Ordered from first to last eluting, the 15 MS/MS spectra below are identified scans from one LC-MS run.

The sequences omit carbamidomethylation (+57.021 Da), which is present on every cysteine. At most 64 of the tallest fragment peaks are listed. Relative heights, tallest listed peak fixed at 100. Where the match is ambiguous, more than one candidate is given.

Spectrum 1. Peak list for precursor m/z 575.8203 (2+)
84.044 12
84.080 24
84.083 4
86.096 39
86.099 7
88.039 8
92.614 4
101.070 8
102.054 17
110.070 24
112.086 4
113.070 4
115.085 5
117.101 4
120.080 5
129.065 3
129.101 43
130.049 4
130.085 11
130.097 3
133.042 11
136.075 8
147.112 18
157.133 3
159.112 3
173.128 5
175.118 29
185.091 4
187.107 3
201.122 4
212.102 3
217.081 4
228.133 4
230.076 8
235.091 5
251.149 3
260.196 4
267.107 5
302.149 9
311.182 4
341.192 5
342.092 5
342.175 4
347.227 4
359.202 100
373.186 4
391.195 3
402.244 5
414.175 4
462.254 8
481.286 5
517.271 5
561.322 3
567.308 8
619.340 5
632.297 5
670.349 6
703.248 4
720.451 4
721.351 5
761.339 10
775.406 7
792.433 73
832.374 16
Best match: NPLRPVDPSR (fairly high, 90%)
Monoisotopic mass: 1149.6255 Da | Cleavages seen: 4 of 9 | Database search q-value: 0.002 | Species: Sparus aurata | Neutral mass: 1149.626 Da
Peaks accounted for:
- y1 +R, 175.12
- y3 +PS, 359.20
- y6 +PVD, 670.35
- b2 +NP, 212.10
- b4 +LR, 481.29
- b7 +PVD, 792.43
- y3-H2O, 341.19
- y3-NH3, 342.18
- b7-NH3, 775.41
- prec-NH3 2+, 567.31
- int. PS, 185.09
- imm. L/I, 86.10
- imm. D, 88.04
- imm. R-NH3, 112.09

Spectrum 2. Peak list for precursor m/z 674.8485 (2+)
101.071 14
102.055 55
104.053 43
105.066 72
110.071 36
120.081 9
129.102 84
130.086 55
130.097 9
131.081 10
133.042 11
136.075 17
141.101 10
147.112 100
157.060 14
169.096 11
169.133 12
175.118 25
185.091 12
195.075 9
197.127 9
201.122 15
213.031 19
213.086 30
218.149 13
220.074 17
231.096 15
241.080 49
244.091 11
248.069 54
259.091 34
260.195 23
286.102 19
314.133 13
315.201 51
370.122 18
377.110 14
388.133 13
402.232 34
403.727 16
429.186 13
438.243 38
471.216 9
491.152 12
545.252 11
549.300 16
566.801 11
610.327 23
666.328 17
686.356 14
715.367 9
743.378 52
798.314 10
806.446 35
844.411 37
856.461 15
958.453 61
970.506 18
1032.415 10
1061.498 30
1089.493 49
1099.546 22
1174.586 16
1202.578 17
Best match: RLTENTENMIK (high, 99%)
Monoisotopic mass: 1347.6816 Da | Cleavages seen: 5 of 10 | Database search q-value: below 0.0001 | Species: Sparus aurata | Neutral mass: 1347.682 Da
Peaks accounted for:
- y1 +K, 147.11
- y2 +I, 260.20
- b6, 715.37
- b7 +E, 844.41
- b8 +N, 958.45
- b9 +M, 1089.49
- b9 2+, 545.25
- b10 +I, 1202.58
- y1-H2O, 129.10
- y1-NH3, 130.09
- b8-NH3 2+, 471.22
- a9, 1061.50
- a10, 1174.59
- prec-NH3 2+, 666.33
- imm. E, 102.06
- imm. M, 104.05
Probable co-eluting peptide: SCENLGHFSPAK (2+, m/z 673.81): y2 218.15, b2 248.07, y3 315.20, b3 377.11, y4 402.23, b4 491.15, y5 549.30, y6 686.36, y7 743.38, b7 798.31, y8 856.46, y9 970.51, b9 1032.42, y10 1099.55

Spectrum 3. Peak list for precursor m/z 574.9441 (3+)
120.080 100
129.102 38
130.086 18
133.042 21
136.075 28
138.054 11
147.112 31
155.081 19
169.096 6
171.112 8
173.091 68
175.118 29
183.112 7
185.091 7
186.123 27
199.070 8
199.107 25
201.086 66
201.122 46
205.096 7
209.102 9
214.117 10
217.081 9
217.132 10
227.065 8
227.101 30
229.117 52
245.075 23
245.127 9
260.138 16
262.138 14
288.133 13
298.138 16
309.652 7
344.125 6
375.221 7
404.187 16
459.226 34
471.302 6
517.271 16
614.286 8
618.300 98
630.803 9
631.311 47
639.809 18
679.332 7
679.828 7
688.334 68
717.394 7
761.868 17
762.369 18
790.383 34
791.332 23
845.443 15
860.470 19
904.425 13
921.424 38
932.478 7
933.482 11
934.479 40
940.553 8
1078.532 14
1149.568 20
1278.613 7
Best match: AEFPEAGSTSKNELDK (high, 99%)
Monoisotopic mass: 1721.8108 Da | Cleavages seen: 10 of 15 | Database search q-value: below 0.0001 | Neutral mass: 1721.810 Da
Peaks accounted for:
- y1 +K, 147.11
- y2 +D, 262.14
- y3 +L, 375.22
- y5 +NE, 618.30
- y8 +TSK, 934.48
- y10 +GS, 1078.53
- y11 +A, 1149.57
- y12 +E, 1278.61
- y12 2+, 639.81
- y13 2+ +P, 688.33
- y14 2+ +F, 761.87
- b2 +AE, 201.09
- y1-H2O, 129.10
- y1-NH3, 130.09
- y8-NH3 2+, 459.23
- y12-H2O 2+, 630.80
- y13-H2O 2+, 679.33
- y13-NH3 2+, 679.83
- a2, 173.09
- int. PE-CO, 199.11
- int. LD-CO, 201.12
- int. FP-CO, 217.13
- int. PE, 227.10
- int. LD, 229.12
- int. FP, 245.13
- int. PEA, 298.14
- imm. F, 120.08
- y14 2+ 13C, 762.37
Probable co-eluting peptide: EDLCNLNDR (2+, m/z 574.75): y1 175.12, b2 245.08, y3 404.19, y4 517.27, y5 631.31, y7 904.43

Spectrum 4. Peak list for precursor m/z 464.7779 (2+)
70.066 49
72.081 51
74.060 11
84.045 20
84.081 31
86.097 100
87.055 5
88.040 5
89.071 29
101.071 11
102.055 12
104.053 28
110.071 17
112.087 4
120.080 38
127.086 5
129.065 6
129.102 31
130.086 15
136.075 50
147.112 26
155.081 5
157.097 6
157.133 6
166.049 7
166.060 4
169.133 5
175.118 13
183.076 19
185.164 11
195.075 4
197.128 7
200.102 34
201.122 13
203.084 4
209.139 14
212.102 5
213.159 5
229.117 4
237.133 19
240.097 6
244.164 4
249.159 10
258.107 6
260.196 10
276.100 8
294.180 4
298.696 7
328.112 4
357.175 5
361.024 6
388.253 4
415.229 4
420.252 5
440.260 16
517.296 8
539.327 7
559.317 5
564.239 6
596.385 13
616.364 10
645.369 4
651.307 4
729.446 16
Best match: AQLVEQLK (high, 99%)
Monoisotopic mass: 927.5389 Da | Cleavages seen: 6 of 7 | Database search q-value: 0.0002 | Species: Sparus aurata | Neutral mass: 927.541 Da
Peaks accounted for:
- y1 +K, 147.11
- y2 +L, 260.20
- y3 +Q, 388.25
- y4 +E, 517.30
- y5 +V, 616.36
- y6 +L, 729.45
- b2 +AQ, 200.10
- y1-H2O, 129.10
- y1-NH3, 130.09
- y7-H2O 2+, 420.25
- b2-NH3, 183.08
- int. VEQ, 357.18
- imm. V, 72.08
- imm. E-H2O, 84.05
- imm. K-NH3, 84.08
- imm. L/I, 86.10
- imm. Q, 101.07
- imm. E, 102.06

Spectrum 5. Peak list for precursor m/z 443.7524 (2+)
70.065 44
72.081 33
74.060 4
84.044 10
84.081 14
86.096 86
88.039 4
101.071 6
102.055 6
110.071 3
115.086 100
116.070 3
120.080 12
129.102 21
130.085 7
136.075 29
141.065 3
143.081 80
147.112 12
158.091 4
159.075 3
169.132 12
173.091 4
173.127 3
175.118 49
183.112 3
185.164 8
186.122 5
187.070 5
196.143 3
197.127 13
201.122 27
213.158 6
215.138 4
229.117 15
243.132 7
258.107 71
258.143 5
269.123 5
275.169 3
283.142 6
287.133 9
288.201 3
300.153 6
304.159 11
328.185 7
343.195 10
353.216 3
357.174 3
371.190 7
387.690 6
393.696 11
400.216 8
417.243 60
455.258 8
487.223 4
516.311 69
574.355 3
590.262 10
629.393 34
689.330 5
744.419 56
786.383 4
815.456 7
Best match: AADLVIER (high, 99%)
Monoisotopic mass: 885.4920 Da | Cleavages seen: 7 of 7 | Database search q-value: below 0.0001 | Species: Sparus aurata | Neutral mass: 885.490 Da
Peaks accounted for:
- y1 +R, 175.12
- y2 +E, 304.16
- y3 +I, 417.24
- y4 +V, 516.31
- y5 +L, 629.39
- y6 +D, 744.42
- y7 +A, 815.46
- b2 +AA, 143.08
- b3 +D, 258.11
- b4 +L, 371.19
- y1-NH3, 158.09
- y2-NH3, 287.13
- y3-NH3, 400.22
- a2, 115.09
- a4, 343.20
- int. AD-CO, 159.08
- int. LV-CO, 185.16
- int. AD, 187.07
- int. DL-CO, 201.12
- int. LV, 213.16
- int. IE-CO, 215.14
- int. DL, 229.12
- int. IE, 243.13
- int. ADL, 300.15
- int. DLV, 328.19
- imm. V, 72.08
- imm. E-H2O, 84.04
- imm. L/I, 86.10
- imm. D, 88.04
- imm. E, 102.06

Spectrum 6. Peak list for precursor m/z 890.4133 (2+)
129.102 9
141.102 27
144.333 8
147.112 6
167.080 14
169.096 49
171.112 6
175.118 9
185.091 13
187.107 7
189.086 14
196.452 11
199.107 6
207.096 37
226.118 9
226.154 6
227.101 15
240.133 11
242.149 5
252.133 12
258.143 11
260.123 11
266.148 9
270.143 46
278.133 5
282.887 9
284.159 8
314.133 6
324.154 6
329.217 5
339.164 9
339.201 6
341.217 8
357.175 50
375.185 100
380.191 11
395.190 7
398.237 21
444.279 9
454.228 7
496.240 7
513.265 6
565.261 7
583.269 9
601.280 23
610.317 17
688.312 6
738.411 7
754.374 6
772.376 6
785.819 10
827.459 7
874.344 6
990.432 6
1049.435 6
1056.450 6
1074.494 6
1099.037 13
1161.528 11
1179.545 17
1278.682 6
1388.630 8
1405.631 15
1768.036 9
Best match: LGSVSASSTSTNSPEPATS (fairly high, 90%)
Monoisotopic mass: 1778.8170 Da | Cleavages seen: 8 of 18 | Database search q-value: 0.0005 | Species: Sparus aurata | Neutral mass: 1778.812 Da
Peaks accounted for:
- y2 +TS, 207.10
- y3 +A, 278.13
- y4 +P, 375.19
- y6 +PE, 601.28
- y7 +S, 688.31
- y10 +STN, 990.43
- b2 +LG, 171.11
- b3 +S, 258.14
- b13, 1179.55
- b15 +PE, 1405.63
- y2-H2O, 189.09
- y3-H2O, 260.12
- y4-H2O, 357.18
- y6-H2O, 583.27
- b3-H2O, 240.13
- b4-H2O, 339.20
- b9-H2O, 772.38
- b12-H2O, 1074.49
- b13-H2O, 1161.53
- int. PA-CO, 141.10
- int. SP-H2O, 167.08
- int. PA, 169.10
- int. SP, 185.09
- int. SV, 187.11
- int. PE-CO, 199.11
- int. PE, 227.10
- int. PAT-H2O, 252.13
- int. PAT, 270.14
- int. SPE, 314.13
- int. PEP, 324.15
- int. PEPA, 395.19
- int. PEPAT, 496.24

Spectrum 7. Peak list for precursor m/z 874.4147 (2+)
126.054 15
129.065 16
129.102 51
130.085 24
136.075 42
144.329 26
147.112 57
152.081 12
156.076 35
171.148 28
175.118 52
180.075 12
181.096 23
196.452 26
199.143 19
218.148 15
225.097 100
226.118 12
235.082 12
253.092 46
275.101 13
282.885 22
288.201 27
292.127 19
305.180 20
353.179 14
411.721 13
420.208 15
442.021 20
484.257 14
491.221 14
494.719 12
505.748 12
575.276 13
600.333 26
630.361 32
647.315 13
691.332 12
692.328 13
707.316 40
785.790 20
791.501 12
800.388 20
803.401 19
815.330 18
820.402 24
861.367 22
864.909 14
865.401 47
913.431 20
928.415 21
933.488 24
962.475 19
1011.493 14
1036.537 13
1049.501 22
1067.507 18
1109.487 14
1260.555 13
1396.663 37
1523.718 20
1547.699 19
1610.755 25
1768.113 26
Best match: HSSECTLILTEGDSAK (high, 99%)
Monoisotopic mass: 1746.8094 Da | Cleavages seen: 9 of 15 | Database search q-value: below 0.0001 | Species: Sparus aurata | Neutral mass: 1746.815 Da
Peaks accounted for:
- y1 +K, 147.11
- y2 +A, 218.15
- y3 +S, 305.18
- y4 +D, 420.21
- y7 +TEG, 707.32
- y8 +L, 820.40
- y9 +I, 933.49
- y14, 1523.72
- y15 +S, 1610.76
- b2 +HS, 225.10
- b7, 815.33
- b8 +I, 928.42
- y1-H2O, 129.10
- y1-NH3, 130.09
- prec-H2O 2+, 865.40

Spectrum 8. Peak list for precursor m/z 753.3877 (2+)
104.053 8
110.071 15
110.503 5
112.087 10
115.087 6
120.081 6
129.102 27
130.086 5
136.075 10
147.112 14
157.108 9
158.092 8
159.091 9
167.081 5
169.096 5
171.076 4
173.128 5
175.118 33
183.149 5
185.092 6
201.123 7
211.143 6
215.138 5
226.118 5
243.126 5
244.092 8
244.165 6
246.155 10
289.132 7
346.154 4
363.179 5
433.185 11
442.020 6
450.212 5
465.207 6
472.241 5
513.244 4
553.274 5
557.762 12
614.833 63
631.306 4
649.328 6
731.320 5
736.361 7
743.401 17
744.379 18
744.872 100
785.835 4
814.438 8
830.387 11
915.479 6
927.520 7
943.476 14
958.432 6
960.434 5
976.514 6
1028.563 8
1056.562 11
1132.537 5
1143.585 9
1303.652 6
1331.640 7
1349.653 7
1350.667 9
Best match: RMQNSNVLISGMR (high, 99%)
Monoisotopic mass: 1504.7603 Da | Cleavages seen: 8 of 12 | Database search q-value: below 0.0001 | Species: Sparus aurata | Neutral mass: 1504.761 Da
Peaks accounted for:
- y1 +R, 175.12
- y3 +GM, 363.18
- y4 +S, 450.21
- y9, 976.51
- y12 +MQN, 1349.65
- b6, 731.32
- b7 +V, 830.39
- b8 +L, 943.48
- b8 2+, 472.24
- b9 +I, 1056.56
- b10 +S, 1143.59
- b12 +GM, 1331.64
- y1-H2O, 157.11
- y1-NH3, 158.09
- y2-NH3, 289.13
- y3-NH3, 346.15
- y4-NH3, 433.19
- a8, 915.48
- a9, 1028.56
- a12, 1303.65
- prec-H2O 2+, 744.38
- prec-NH3 2+, 744.87
- int. IS-CO, 173.13
- int. IS, 201.12
- imm. M, 104.05
- imm. R-NH3, 112.09
- y12 13C, 1350.67

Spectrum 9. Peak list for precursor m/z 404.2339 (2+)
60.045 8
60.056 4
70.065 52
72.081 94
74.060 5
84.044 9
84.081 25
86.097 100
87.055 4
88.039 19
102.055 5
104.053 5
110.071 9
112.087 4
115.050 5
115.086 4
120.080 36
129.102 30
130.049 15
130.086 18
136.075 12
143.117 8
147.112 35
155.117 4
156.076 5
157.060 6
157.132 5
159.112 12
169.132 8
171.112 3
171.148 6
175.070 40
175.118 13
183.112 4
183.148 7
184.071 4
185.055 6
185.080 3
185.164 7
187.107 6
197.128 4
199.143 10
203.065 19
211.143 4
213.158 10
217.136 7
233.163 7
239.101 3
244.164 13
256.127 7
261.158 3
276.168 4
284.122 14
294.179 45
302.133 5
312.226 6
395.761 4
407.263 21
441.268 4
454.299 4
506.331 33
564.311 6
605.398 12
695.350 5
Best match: DSVVLFK (high, 99%)
Monoisotopic mass: 806.4538 Da | Cleavages seen: 5 of 6 | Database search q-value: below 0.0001 | Species: Sparus aurata | Neutral mass: 806.453 Da
Peaks accounted for:
- y1 +K, 147.11
- y2 +F, 294.18
- y3 +L, 407.26
- y4 +V, 506.33
- y5 +V, 605.40
- b2 +DS, 203.07
- b3 +V, 302.13
- y1-H2O, 129.10
- y1-NH3, 130.09
- y2-H2O, 276.17
- b2-H2O, 185.06
- b3-H2O, 284.12
- a1, 88.04
- a2, 175.07
- int. SV-CO, 159.11
- int. VV-CO, 171.15
- int. VL-CO, 185.16
- int. SV, 187.11
- int. VV, 199.14
- int. VL, 213.16
- int. LF-CO, 233.16
- int. LF, 261.16
- int. VVL, 312.23
- imm. S, 60.05
- imm. V, 72.08
- imm. K-NH3, 84.08
- imm. L/I, 86.10
- imm. F, 120.08

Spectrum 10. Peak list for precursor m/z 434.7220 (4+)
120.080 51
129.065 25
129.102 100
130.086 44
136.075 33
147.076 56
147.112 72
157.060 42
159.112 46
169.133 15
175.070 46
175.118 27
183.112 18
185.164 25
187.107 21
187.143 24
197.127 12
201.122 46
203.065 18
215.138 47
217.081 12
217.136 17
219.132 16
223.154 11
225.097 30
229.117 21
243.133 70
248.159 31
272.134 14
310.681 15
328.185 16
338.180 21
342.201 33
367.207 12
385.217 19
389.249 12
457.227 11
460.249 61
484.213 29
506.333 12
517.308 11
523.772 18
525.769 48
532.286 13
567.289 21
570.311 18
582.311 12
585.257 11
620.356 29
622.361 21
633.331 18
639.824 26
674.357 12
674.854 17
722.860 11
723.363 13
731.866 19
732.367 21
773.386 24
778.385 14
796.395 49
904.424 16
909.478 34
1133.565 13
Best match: VSSDTLSHIYTFHTK (high, 99%)
Monoisotopic mass: 1734.8577 Da | Cleavages seen: 12 of 14 | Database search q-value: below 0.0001 | Neutral mass: 1734.859 Da
Peaks accounted for:
- y1 +K, 147.11
- y2 +T, 248.16
- y3 +H, 385.22
- y4 +F, 532.29
- y5 +T, 633.33
- y6 +Y, 796.40
- y7 +I, 909.48
- y8 2+ +H, 523.77
- y9 +S, 1133.57
- y9 2+, 567.29
- y11 2+ +TL, 674.36
- y12 2+ +D, 731.87
- b2 +VS, 187.11
- y1-H2O, 129.10
- y1-NH3, 130.09
- y3-H2O, 367.21
- y6-H2O, 778.39
- y12-H2O 2+, 722.86
- a2, 159.11
- int. LSH, 338.18
- imm. F, 120.08
- imm. Y, 136.08
- y11 2+ 13C, 674.85
- y12-H2O 2+ 13C, 723.36
- y12 2+ 13C, 732.37

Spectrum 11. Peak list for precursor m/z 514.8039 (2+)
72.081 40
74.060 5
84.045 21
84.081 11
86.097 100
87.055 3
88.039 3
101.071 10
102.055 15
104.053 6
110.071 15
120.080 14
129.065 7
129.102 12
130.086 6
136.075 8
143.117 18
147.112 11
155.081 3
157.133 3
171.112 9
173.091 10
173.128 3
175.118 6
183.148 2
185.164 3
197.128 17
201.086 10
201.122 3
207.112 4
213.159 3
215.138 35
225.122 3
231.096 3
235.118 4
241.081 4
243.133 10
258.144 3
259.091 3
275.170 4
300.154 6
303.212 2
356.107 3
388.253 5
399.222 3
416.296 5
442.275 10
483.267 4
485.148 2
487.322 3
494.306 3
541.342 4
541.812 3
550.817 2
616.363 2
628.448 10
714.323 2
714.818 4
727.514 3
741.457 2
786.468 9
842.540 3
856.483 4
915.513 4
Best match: IEGLEVLQK (high, 99%)
Monoisotopic mass: 1027.5914 Da | Cleavages seen: 8 of 8 | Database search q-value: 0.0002 | Species: Sparus aurata | Neutral mass: 1027.593 Da
Peaks accounted for:
- y1 +K, 147.11
- y2 +Q, 275.17
- y3 +L, 388.25
- y4 +V, 487.32
- y5 +E, 616.36
- y7 +GL, 786.47
- y8 +E, 915.51
- b2 +IE, 243.13
- b3 +G, 300.15
- y1-H2O, 129.10
- y1-NH3, 130.09
- y2-NH3, 258.14
- b2-H2O, 225.12
- a2, 215.14
- int. GL-CO, 143.12
- int. GL, 171.11
- int. VL-CO, 185.16
- int. VL, 213.16
- int. GLEV, 399.22
- imm. V, 72.08
- imm. E-H2O, 84.05
- imm. K-NH3, 84.08
- imm. L/I, 86.10
- imm. Q, 101.07
- imm. E, 102.06

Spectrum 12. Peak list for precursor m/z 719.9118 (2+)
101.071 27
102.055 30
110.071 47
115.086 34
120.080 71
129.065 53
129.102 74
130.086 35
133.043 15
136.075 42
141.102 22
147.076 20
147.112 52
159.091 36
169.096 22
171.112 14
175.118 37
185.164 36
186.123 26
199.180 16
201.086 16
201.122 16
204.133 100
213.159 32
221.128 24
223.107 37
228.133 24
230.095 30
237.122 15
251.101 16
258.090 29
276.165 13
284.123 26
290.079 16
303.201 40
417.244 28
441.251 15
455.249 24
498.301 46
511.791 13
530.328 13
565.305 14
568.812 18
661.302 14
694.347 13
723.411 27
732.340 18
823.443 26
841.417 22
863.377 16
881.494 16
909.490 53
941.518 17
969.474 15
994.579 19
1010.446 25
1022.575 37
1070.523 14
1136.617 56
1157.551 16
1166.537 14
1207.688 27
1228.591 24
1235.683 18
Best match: IIRDPAGWLNVGK (high, 99%)
Monoisotopic mass: 1437.8092 Da | Cleavages seen: 7 of 12 | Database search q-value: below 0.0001 | Species: Sparus aurata | Neutral mass: 1437.809 Da
Peaks accounted for:
- y1 +K, 147.11
- y2 +G, 204.13
- y3 +V, 303.20
- y4 +N, 417.24
- y5 +L, 530.33
- y9, 941.52
- b4, 498.30
- b7 +PAG, 723.41
- b8 +W, 909.49
- b8 2+, 455.25
- b9 +L, 1022.58
- b9 2+, 511.79
- b10 +N, 1136.62
- b10 2+, 568.81
- b11 +V, 1235.68
- y1-H2O, 129.10
- y1-NH3, 130.09
- y2-H2O, 186.12
- a2, 199.18
- a8, 881.49
- a9, 994.58
- a11, 1207.69
- int. DPA, 284.12
- imm. W, 159.09

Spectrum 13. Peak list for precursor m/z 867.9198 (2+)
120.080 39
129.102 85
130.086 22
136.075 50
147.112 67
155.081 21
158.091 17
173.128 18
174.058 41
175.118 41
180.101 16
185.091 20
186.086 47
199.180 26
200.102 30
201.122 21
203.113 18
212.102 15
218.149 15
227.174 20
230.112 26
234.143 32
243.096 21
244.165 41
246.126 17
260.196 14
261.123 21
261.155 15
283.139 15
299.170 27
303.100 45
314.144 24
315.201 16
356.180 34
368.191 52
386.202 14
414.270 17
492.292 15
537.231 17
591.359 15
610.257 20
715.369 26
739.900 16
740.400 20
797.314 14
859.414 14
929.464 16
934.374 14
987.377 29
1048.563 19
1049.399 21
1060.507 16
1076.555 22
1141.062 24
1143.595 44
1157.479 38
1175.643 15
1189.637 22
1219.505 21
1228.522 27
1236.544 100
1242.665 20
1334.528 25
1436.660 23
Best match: NAISLPYLNDEDTNR (fairly high, 90%)
Monoisotopic mass: 1733.8220 Da | Cleavages seen: 5 of 14 | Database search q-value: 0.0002 | Species: Sparus aurata | Neutral mass: 1733.825 Da
Peaks accounted for:
- y1 +R, 175.12
- y10, 1236.54
- y12 +SL, 1436.66
- b2 +NA, 186.09
- b3 +I, 299.17
- b4 +S, 386.20
- y10-NH3 2+, 610.26
- b4-H2O, 368.19
- a2, 158.09
- imm. Y, 136.08
Probable co-eluting peptide: LLQHVTLVDLPGTGDR (2+, m/z 867.48): b2 227.17, b4 492.29, b5 591.36, y7 715.37, y9 929.46, y11 1143.60, y12 1242.67

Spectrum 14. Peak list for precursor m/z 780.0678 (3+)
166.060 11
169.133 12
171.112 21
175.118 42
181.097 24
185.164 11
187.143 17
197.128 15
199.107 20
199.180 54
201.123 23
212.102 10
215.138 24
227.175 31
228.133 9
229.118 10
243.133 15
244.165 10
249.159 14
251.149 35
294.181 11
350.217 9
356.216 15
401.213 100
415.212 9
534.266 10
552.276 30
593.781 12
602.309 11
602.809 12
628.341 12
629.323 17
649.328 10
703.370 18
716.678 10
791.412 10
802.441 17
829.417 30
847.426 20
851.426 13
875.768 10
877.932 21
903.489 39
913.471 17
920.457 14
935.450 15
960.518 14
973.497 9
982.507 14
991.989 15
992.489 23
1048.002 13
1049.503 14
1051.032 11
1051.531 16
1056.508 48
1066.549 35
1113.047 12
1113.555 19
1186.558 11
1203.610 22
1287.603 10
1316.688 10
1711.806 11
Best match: ILELDQVVRDEDGNILDPER (fairly high, 90%)
Monoisotopic mass: 2337.1812 Da | Cleavages seen: 9 of 19 | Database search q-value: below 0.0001 | Species: Sparus aurata | Neutral mass: 2337.182 Da
Peaks accounted for:
- y1 +R, 175.12
- y3 +PE, 401.21
- y5 +LD, 629.32
- y8 +GNI, 913.47
- y15 2+, 877.93
- y16 2+ +D, 935.45
- y17 2+ +L, 991.99
- y18 2+ +E, 1056.51
- y19 2+ +L, 1113.05
- b2 +IL, 227.18
- b3 +E, 356.22
- y18-NH3 2+, 1048.00
- a2, 199.18
- y17 2+ 13C, 992.49
- y19 2+ 13C, 1113.56

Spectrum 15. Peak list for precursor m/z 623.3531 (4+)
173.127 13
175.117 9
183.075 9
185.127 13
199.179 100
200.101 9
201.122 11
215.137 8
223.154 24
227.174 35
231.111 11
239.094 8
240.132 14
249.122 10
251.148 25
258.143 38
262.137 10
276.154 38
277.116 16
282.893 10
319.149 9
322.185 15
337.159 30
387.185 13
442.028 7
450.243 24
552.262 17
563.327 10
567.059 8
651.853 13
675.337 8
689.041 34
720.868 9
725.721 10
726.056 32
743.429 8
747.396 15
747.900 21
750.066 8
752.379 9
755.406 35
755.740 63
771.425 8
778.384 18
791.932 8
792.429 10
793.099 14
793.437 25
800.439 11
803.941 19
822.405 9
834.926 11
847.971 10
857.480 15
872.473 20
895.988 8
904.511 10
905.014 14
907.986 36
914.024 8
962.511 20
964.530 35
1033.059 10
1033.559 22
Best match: LLAQHIAHLFIRDPLSIFEEK (high, 99%)
Monoisotopic mass: 2489.3795 Da | Cleavages seen: 12 of 20 | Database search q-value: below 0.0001 | Species: Sparus aurata | Neutral mass: 2489.383 Da
Peaks accounted for:
- y2 +EK, 276.15
- y4 +FE, 552.26
- y6 +SI, 752.38
- y8 +PL, 962.51
- y12 2+, 747.40
- y13 2+ +L, 803.94
- y14 2+ +H, 872.47
- y15 2+ +A, 907.99
- y16 2+ +I, 964.53
- y17 2+ +H, 1033.06
- y17 3+, 689.04
- y19 3+ +AQ, 755.41
- y20 3+ +L, 793.10
- b2 +LL, 227.17
- b5 +AQH, 563.33
- y2-H2O, 258.14
- y3-H2O, 387.19
- b16-H2O 2+, 904.51
- b16-NH3 2+, 905.01
- a2, 199.18
- int. LS-CO, 173.13
- int. LA, 185.13
- int. AQ, 200.10
- int. LS, 201.12
- int. HI-CO, 223.15
- int. FE-CO, 249.12
- int. HI, 251.15
- int. FE, 277.12
- int. HIA, 322.19
- int. AQH, 337.16
- int. LAQH, 450.24
- y12 2+ 13C, 747.90
- y19 3+ 13C, 755.74
- y20 3+ 13C, 793.44
- y17 2+ 13C, 1033.56

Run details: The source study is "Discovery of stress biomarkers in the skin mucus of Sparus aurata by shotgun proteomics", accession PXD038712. Species: Sparus aurata. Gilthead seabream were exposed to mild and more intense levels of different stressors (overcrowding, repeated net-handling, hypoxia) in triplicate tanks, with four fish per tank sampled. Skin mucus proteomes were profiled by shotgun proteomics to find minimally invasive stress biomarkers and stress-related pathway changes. Sample details: material: skin mucus; treatment: hypoxia. Digestion: trypsin. Mass spectrometer: Q Exactive.